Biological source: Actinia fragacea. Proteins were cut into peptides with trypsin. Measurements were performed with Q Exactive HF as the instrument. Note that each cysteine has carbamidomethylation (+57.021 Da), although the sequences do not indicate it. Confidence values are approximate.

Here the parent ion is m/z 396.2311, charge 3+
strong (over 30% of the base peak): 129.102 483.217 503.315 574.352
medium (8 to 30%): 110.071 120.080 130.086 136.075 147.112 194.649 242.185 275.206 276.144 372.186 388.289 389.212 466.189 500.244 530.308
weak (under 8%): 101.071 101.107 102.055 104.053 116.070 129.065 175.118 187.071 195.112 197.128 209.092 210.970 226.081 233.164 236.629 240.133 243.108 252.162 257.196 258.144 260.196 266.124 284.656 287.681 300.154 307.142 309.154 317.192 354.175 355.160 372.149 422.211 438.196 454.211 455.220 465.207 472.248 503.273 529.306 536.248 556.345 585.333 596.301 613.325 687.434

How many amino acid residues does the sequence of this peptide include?
It contains 10 residues.

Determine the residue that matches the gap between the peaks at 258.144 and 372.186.
A gap of 114.042 fits asparagine (N), residue mass 114.043.

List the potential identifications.
KENQLADLKK (confident)

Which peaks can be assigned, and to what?
147.112 y1, 275.206 y2, 388.289 y3, 194.649 y3^2, 503.315 y4, 252.162 y4^2, 574.352 y5, 287.681 y5^2, 687.434 y6, 258.144 b2, 372.186 b3, 500.244 b4, 613.325 b5, 129.102 y1-18, 130.086 y1-17, 257.196 y2-18, 556.345 y5-18, 240.133 b2-18, 354.175 b3-18, 355.160 b3-17, 483.217 b4-17, 596.301 b5-17, 101.107 a1, 472.248 a4, 585.333 a5, 187.071 internal AD, 242.185 internal LK, 243.108 internal NQ, 300.154 internal LAD, 372.149 internal ENQ, 101.071 Imm-Q, 102.055 Imm-E

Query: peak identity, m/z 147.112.
m/z 147.112 is y1: the last residue (K), charge 1+.

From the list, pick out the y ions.
y1, y2, y3, y4, y5 and y6.

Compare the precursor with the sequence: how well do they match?
The mass error is -0.2 ppm, as the calculated m/z is 396.2312.